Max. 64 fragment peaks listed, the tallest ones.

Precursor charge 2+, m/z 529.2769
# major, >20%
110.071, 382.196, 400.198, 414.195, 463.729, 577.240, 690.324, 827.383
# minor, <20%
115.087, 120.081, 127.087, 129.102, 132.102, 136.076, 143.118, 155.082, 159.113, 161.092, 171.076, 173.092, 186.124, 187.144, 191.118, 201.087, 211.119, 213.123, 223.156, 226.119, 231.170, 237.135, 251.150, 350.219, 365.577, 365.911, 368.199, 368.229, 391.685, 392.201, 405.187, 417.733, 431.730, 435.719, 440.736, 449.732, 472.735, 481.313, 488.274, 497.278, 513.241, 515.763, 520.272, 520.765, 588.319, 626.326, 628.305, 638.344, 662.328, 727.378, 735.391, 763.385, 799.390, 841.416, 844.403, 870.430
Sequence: ARM[+15.9949]SDLHVL - 0.99
Modified residues: oxidation on M3
Molecular formula: C44H76N14O14S
Mass error: +0.6 ppm
Cleavages seen: 4 of 8
Species: Homo sapiens
Order not shown by the fragments: A1-D5
Ions assigned: 110.071 [imm(H)], 132.102 [y1], 211.119 [b2-17], 223.156 [int(LH-28)], 231.170 [y2], 237.135 [int(HV)], 251.150 [int(LH)], 350.219 [y3-18], 368.229 [y3], 405.187 [b7-18^2], 414.195 [b7^2], 463.729 [b8^2], 481.313 [y4], 497.278 [p-64^2], 513.241 [b5-64], 520.272 [p-18^2], 520.765 [p-17^2], 577.240 [b5], 626.326 [b6-64], 662.328 [a6], 690.324 [b6], 763.385 [b7-64], 799.390 [a7], 827.383 [b7]

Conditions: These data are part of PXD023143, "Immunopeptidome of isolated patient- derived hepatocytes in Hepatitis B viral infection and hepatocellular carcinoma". organism=Homo sapiens. Conditions of this sample: extract: HLA-I bound peptides (immunoprecipitation). The peptides were analyzed without enzymatic digestion. Which instrument and fragmentation? Orbitrap Fusion Lumos and HCD.